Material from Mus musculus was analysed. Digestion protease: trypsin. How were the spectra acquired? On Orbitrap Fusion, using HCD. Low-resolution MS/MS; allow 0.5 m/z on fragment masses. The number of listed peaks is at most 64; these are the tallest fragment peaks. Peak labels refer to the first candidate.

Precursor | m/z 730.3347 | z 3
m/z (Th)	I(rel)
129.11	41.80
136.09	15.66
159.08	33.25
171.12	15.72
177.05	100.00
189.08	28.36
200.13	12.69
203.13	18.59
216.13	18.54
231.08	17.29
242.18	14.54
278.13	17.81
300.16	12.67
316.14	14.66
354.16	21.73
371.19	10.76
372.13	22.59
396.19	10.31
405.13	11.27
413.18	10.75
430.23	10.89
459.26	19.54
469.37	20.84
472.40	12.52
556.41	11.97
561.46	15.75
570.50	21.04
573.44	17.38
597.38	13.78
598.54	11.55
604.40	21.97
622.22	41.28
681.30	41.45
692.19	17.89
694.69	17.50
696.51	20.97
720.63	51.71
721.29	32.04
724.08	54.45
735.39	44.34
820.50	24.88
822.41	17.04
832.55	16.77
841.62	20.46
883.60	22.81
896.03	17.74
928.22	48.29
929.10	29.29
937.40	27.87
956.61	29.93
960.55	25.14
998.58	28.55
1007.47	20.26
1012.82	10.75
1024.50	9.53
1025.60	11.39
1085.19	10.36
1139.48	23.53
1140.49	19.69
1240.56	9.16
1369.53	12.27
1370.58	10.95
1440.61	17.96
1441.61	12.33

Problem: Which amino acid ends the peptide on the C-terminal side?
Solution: Alanine, symbol A.

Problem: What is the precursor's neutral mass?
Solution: M = (m/z − 1.00728) × 3 = 2187.982 Da.

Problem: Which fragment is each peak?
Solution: 136.09 Imm-Y; 159.08 y2-H2O; 177.05 y2; 278.13 y3; 354.16 b3-H2O; 372.13 b3; 459.26 b4; 469.37 b8++; 561.46 b10-H2O++ or b15+++; 570.50 b10++; 622.22 b5; 681.30 y19+++; 720.63 b13++; 735.39 b6; 820.50 y8; 822.41 b7; 832.55 b15-H2O++; 841.62 b15++; 937.40 b8; 956.61 b17++; 1024.50 b9; 1139.48 b10; 1140.49 b10 iso1; 1240.56 b11; 1369.53 b12; 1370.58 b12 iso1; 1440.61 b13; 1441.61 b13 iso1

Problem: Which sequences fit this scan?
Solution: FSHSYLSDSDTEAKLTETSA, probability 99%